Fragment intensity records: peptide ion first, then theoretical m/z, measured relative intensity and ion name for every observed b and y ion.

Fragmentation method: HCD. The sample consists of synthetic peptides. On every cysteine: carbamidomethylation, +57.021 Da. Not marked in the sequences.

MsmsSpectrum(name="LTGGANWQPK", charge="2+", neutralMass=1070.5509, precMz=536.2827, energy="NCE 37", ions=[
    (147.113, 21, "y1"),
    (215.139, 43, "b2"),
    (244.166, 97, "y2"),
    (272.160, 10, "b3"),
    (336.677, 2, "y5++"),
    (372.224, 19, "y3"),
    (558.303, 21, "y4"),
    (672.346, 24, "y5"),
    (743.383, 13, "y6"),
    (800.405, 24, "y7"),
    (857.426, 100, "y8"),
    (958.474, 38, "y9")
])

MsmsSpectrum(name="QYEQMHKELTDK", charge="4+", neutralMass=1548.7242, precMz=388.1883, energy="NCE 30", ions=[
    (147.113, 98, "y1"),
    (262.140, 66, "y2"),
    (290.828, 2, "y7+++"),
    (334.508, 2, "y8+++"),
    (363.187, 85, "y3"),
    (367.208, 22, "y6++"),
    (377.194, 2, "y9+++"),
    (421.172, 10, "b3"),
    (435.738, 100, "y7++"),
    (474.562, 5, "y11+++"),
    (476.271, 32, "y4"),
    (501.258, 37, "y8++"),
    (565.287, 5, "y9++"),
    (605.314, 39, "y5"),
    (629.808, 22, "y10++"),
    (733.409, 34, "y6"),
    (870.468, 12, "y7")
])

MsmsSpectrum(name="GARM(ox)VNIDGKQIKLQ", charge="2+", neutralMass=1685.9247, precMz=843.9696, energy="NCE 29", ions=[
    (147.076, 15, "y1"),
    (260.160, 10, "y2"),
    (285.167, 5, "b3"),
    (388.255, 41, "y3"),
    (501.340, 12, "y4"),
    (593.803, 22, "b11++"),
    (629.398, 5, "y5"),
    (645.314, 5, "b6"),
    (650.346, 34, "b12++"),
    (714.393, 44, "b13++"),
    (758.398, 10, "b7"),
    (770.935, 100, "b14++"),
    (779.940, 5, "y13++"),
    (814.515, 22, "y7"),
    (873.425, 37, "b8"),
    (929.541, 2, "y8"),
    (930.446, 5, "b9"),
    (1058.541, 17, "b10"),
    (1186.600, 10, "b11"),
    (1299.684, 20, "b12")
])

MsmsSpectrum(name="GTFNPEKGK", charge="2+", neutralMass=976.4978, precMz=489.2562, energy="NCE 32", ions=[
    (147.113, 27, "y1"),
    (159.076, 14, "b2"),
    (204.134, 10, "y2"),
    (279.666, 5, "y5++"),
    (332.229, 27, "y3"),
    (336.687, 5, "y6++"),
    (410.222, 13, "y7++"),
    (460.745, 5, "y8++"),
    (461.272, 11, "y4"),
    (558.325, 100, "y5"),
    (672.367, 39, "y6"),
    (819.436, 21, "y7")
])